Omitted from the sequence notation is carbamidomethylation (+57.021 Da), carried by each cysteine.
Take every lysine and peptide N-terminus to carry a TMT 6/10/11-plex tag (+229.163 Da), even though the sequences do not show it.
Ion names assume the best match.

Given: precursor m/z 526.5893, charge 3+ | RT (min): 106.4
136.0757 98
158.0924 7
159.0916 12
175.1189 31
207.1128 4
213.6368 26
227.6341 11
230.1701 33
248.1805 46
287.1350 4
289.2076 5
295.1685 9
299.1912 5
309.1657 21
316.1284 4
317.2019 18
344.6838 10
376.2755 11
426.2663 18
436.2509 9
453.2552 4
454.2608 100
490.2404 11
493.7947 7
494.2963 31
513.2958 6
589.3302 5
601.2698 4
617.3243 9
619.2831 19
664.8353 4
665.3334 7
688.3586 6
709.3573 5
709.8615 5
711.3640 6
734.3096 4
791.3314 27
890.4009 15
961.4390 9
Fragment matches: 175.1189 is y1 +R | 490.2404 is y3 +WE | 619.2831 is y4 +E | 734.3096 is y5 +D | 791.3314 is y6 +G | 890.4009 is y7 +V | 961.4390 is y8 +A | 317.2019 is b1 +S | 454.2608 is b2 +H | 227.6341 is b2(2+) | 617.3243 is b3 +Y | 309.1657 is b3(2+) | 688.3586 is b4 +A | 344.6838 is b4(2+) | 158.0924 is y1-NH3 | 287.1350 is y2-NH3 | 601.2698 is y4-H2O | 436.2509 is b2-H2O | 289.2076 is a1 | 426.2663 is a2 | 589.3302 is a3 | 316.1284 is internal-EW | 136.0757 is imm Y | 159.0916 is imm W | 230.1701 is cleaved tag
Potential peptides: {"SHYAVGDEWER": 0.99}
Mods: only the fixed ones
Chemical formula: C67[13C]4H101N18[15N]O22
Calculated mass: 1576.7473 Da
Precursor error: -0.8 ppm
Explained intensity: 74%
Protein match: Fibronectin (FN1, P02751)
Location: 2304-2314
Taxon: Homo sapiens
Precursor neutral mass: 1576.746 Da
Peptide ends: one end was not made by the enzyme

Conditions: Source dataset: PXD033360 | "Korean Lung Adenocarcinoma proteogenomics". Organism of origin: Homo sapiens. Sample conditions: material: lung tissue; clinical group: never-smoker lung adenocarcinoma without EGFR or ALK alteration; extract: tryptic peptides, high-pH reversed-phase fraction, global proteome; fraction: 15. The peptides come from proteins digested with trypsin. Recorded with HCD fragmentation (instrument: Q Exactive).